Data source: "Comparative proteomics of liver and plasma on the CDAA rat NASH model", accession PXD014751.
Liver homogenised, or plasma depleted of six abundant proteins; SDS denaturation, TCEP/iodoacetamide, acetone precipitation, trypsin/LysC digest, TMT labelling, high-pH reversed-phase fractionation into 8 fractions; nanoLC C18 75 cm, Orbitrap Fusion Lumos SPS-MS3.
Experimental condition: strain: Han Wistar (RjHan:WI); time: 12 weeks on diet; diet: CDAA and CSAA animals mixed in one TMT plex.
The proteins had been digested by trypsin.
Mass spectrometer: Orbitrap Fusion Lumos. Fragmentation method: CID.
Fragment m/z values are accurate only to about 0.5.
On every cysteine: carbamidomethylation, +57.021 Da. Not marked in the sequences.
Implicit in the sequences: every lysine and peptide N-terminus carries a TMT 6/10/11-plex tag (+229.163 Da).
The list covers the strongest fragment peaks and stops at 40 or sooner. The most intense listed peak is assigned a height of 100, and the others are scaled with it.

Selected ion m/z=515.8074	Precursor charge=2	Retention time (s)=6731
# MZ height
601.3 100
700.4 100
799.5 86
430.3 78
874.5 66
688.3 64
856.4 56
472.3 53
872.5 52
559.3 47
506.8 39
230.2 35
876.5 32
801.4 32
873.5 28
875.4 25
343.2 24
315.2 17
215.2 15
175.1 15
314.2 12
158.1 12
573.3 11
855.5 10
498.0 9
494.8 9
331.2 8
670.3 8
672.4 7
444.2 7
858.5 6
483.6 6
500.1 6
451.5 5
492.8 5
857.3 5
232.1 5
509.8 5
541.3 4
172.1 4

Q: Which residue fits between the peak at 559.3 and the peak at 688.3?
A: The match is glutamate (E): gap 129.0, residue mass 129.0.

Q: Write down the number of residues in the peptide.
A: 7 amino acid residues.

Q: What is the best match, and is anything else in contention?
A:
1. IEEVVGR	99%

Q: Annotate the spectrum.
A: y1 +R 175.1 | y2 +G 232.1 | y3 +V 331.2 | y4 +V 430.3 | y5 +E 559.3 | y6 +E 688.3 | b1 +I 343.2 | b2 +E 472.3 | b3 +E 601.3 | b4 +V 700.4 | b5 +V 799.5 | b6 +G 856.4 | y1-NH3 158.1 | y2-NH3 215.2 | y3-NH3 314.2 | y5-H2O 541.3 | y6-H2O 670.3 | a1 315.2 | a2 444.2 | a3 573.3 | a4 672.4 | precursor-H2O^2 506.8 | b6 M+1 857.3

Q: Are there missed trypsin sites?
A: Missed cleavages: none.

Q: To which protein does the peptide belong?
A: Aldehyde dehydrogenase, mitochondrial (Aldh2, P11884), residues 432 to 438; number of other genes with the same peptide: 1.

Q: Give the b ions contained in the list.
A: b1, b2, b3, b4, b5 and b6.

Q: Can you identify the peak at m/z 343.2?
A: m/z 343.2 is b1: the first residue (I), charge 1+.